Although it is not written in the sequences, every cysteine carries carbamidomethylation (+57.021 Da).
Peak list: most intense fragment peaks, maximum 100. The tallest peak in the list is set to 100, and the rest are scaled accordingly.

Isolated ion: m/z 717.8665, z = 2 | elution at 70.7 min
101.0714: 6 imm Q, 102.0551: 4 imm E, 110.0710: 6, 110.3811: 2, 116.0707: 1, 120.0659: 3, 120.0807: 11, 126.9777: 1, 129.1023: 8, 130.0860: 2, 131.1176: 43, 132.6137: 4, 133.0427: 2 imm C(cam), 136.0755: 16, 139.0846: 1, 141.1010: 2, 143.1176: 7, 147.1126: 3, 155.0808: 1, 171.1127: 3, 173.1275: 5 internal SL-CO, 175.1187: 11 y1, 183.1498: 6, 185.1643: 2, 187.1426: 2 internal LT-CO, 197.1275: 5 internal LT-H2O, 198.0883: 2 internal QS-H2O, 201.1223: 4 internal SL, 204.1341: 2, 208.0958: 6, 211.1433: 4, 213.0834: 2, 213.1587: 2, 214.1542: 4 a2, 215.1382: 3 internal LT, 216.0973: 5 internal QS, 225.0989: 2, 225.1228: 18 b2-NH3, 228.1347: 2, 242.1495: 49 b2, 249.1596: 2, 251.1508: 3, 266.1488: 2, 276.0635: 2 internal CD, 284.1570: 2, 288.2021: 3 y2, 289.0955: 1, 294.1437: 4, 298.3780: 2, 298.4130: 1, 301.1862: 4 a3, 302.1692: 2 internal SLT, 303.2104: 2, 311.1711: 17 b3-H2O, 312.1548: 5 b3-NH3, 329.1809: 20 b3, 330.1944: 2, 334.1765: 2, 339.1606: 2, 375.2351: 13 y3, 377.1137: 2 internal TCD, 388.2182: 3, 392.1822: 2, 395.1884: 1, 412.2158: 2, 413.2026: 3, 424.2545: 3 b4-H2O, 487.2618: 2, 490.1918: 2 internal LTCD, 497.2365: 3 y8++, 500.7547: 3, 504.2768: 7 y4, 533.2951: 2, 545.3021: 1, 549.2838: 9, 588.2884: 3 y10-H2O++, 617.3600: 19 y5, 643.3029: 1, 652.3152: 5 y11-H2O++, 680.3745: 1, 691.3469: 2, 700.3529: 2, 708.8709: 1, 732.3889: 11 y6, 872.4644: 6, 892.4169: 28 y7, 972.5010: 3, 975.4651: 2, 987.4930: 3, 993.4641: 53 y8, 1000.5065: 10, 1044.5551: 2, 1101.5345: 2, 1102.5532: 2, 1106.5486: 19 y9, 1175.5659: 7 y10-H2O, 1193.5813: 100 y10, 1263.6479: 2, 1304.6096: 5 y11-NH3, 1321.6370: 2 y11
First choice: LQSLTCDLESLR (prob. 99%)
Chemical formula: C59H103N17O22S
Mass error: +0.0 ppm
Matched intensity: 66%
Precursor neutral mass: 1433.718 Da
Peptide ends: one end was not made by the enzyme

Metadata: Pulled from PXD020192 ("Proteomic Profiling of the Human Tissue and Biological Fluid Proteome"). Organism of origin: Homo sapiens. Conditions of this sample: material: medulla oblongata; clinical group: normal. The digestion used trypsin. Instrument: Q Exactive HF (fragmentation by HCD).